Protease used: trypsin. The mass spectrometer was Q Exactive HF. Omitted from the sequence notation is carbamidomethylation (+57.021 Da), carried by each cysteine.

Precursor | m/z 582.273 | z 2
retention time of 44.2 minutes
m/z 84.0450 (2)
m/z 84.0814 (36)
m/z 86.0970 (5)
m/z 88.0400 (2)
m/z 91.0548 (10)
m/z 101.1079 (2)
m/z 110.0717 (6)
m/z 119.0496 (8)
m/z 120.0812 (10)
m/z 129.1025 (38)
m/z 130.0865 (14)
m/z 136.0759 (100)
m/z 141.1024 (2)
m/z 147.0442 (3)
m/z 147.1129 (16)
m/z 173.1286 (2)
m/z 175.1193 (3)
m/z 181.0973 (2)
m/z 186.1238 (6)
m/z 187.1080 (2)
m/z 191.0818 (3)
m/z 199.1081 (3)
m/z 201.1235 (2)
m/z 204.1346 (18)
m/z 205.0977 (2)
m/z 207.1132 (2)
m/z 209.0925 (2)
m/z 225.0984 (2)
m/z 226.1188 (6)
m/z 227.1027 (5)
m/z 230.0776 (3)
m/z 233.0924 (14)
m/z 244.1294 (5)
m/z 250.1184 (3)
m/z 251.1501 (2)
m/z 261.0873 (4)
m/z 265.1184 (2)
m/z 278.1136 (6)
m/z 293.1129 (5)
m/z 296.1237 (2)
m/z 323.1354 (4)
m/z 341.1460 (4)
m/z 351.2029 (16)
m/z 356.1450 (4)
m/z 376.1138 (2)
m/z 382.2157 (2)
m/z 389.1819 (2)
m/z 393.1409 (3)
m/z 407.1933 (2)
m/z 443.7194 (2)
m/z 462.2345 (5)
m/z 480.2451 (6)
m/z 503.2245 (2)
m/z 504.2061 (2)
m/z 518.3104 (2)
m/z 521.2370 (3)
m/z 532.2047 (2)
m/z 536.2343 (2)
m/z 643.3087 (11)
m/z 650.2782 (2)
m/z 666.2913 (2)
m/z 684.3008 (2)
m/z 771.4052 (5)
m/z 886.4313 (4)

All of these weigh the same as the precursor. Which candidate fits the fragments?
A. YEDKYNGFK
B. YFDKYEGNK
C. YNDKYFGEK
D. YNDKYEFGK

D. Matched b and y ions: 4 for A, 1 for B, 10 for C and 12 for D.

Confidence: secure
Peak labels: [(136.0759, "immonium Y"), (129.1025, "y(1)-H2O"), (84.0814, "immonium K-NH3"), (204.1346, "y(2)"), (351.2029, "y(3)"), (147.1129, "y(1)"), (130.0865, "y(1)-NH3"), (643.3087, "y(5)"), (120.0812, "immonium F"), (278.1136, "b(2)"), (186.1238, "y(2)-H2O"), (480.2451, "y(4)"), (293.1129, "YE internal"), (244.1294, "DK internal"), (771.4052, "y(6)"), (462.2345, "y(4)-H2O"), (886.4313, "y(7)"), (261.0873, "b(2)-NH3"), (521.2370, "b(4)"), (250.1184, "a(2)"), (393.1409, "b(3)"), (230.0776, "ND internal"), (504.2061, "b(4)-NH3"), (187.1080, "y(2)-NH3"), (666.2913, "b(5)-H2O"), (443.7194, "y(7)(2+)"), (684.3008, "b(5)"), (205.0977, "FG internal"), (265.1184, "YE-CO internal"), (88.0400, "immonium D"), (84.0450, "immonium E-H2O"), (503.2245, "b(4)-H2O"), (407.1933, "DKY internal"), (101.1079, "immonium K"), (376.1138, "b(3)-NH3"), (536.2343, "DKYE internal")]